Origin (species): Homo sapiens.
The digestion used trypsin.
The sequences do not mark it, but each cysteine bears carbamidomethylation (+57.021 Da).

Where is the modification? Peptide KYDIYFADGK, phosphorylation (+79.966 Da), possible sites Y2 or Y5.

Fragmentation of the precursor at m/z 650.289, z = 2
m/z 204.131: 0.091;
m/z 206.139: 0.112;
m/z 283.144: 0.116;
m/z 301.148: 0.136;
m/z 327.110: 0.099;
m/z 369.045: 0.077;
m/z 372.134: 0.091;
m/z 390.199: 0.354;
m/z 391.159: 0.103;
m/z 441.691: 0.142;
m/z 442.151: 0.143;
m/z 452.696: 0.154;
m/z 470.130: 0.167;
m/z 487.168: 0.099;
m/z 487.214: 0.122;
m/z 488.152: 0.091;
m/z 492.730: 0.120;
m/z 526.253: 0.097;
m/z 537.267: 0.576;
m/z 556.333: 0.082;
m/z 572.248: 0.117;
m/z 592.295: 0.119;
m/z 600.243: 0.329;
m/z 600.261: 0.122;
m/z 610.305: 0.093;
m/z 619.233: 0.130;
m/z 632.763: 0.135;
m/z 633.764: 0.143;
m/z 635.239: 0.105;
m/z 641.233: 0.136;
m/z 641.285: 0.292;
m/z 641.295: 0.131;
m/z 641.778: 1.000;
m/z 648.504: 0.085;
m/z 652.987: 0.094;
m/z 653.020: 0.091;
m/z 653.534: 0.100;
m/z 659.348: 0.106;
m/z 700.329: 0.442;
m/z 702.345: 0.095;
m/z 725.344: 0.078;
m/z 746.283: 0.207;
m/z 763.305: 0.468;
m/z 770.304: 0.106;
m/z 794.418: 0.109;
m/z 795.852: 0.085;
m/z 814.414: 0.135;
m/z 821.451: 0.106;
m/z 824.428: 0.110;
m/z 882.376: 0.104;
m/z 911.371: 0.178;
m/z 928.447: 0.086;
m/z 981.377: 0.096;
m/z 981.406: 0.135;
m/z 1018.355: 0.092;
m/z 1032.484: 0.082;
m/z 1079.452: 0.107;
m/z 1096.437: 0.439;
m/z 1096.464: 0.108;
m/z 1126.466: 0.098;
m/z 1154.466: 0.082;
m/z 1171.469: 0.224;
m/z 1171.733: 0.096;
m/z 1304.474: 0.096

Checked against b(2) at 372.134, b(4) at 600.243 and y(6) at 700.329: Y2 fits, no fit for Y5. So it is Y2: KY[+79.9663]DIYFADGK.

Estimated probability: 99%
Peak labels:
204.13: y(2)
301.15: y(3)-H2O
372.13: b(2)
390.20: y(4)
391.16: int. FADG
470.13: b(3)-NH3
537.27: y(5)
572.25: a(4)
600.24: b(4)
641.29: parent-H2O++
641.78: parent-NH3++
700.33: y(6)
746.28: b(5)-NH3
763.31: b(5)
928.45: y(8)
981.41: b(7)
1096.44: b(8)
1171.47: y(9)